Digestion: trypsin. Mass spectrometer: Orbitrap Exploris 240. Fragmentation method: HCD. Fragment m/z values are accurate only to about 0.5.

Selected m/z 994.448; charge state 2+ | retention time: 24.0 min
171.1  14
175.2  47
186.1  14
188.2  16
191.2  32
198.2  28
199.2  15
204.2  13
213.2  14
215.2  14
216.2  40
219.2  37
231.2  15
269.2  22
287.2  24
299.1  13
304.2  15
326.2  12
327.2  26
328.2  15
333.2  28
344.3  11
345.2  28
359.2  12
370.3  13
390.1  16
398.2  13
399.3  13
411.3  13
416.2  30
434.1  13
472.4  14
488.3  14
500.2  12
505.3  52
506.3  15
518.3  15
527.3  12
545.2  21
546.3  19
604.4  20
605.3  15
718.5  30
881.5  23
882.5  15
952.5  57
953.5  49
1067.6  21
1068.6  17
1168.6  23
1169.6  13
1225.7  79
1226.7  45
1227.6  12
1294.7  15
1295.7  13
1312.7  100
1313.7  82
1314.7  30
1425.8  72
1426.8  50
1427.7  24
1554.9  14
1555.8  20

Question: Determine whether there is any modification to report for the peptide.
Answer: None.

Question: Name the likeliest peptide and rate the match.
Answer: FANTELSGTDAYNVSNER, probability 0.99

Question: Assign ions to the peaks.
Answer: 175.2 [y1], 191.2 [a2], 219.2 [b2], 287.2 [y2-NH3], 304.2 [y2], 333.2 [b3], 416.2 [b4-H2O], 488.3 [y4-NH3], 505.3 [y4], 506.3 [y4 iso1], 545.2 [b5-H2O], 604.4 [y5], 718.5 [y6], 881.5 [y7], 882.5 [y7 iso1], 952.5 [y8], 1067.6 [y9], 1068.6 [y9 iso1], 1168.6 [y10], 1169.6 [y10 iso1], 1225.7 [y11], 1226.7 [y11 iso1], 1294.7 [y12-H2O], 1312.7 [y12], 1313.7 [y12 iso1], 1425.8 [y13], 1426.8 [y13 iso1], 1554.9 [y14]

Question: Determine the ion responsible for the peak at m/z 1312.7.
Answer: The peak at m/z 1312.7 belongs to y12, i.e. the last 12 residues (SGTDAYNVSNER), charge 1+.